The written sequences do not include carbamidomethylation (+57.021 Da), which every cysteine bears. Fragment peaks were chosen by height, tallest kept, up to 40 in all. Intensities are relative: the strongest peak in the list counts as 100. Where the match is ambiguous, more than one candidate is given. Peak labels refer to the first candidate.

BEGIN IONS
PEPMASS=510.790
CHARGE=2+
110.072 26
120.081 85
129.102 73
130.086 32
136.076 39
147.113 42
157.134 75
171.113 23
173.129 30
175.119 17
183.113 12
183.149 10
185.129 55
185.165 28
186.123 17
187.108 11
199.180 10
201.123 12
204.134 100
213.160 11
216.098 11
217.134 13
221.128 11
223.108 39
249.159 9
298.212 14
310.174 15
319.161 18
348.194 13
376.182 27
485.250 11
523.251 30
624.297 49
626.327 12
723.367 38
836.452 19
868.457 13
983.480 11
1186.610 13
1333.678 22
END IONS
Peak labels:
147.113 y(1)
204.134 y(2)
319.161 y(3)
376.182 y(4)
523.251 y(5)
624.297 y(6)
723.367 y(7)
836.452 y(8)
185.129 b(2)
298.212 b(3)
129.102 y(1)-H2O
130.086 y(1)-NH3
186.123 y(2)-H2O
187.108 y(2)-NH3
157.134 a(2)
173.129 VT-CO internal
183.113 VT-H2O internal
185.165 IV-CO internal
201.123 VT internal
213.160 IV internal
348.194 VTF internal
120.081 imm(F)
Best hit: ALIVTFGDGK (prob. 99%)
Chemical formula: C47H77N11O14 | Theoretical neutral mass: 1019.5651 Da | Matched intensity: 72%

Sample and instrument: The study's record names Spodoptera frugiperda and Trichoplusia ni. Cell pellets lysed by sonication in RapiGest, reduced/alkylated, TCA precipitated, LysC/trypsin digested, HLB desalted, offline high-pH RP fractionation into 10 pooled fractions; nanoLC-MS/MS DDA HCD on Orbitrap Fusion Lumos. Sample details: strain: Sf21; material: cells; extract: tryptic peptides, high pH reversed-phase prefractionated; method: MaxQuant Andromeda peak list, HCD FTMS. For digestion, trypsin was used. Fragments with a clear isotope pattern were recalculated as singly charged ions.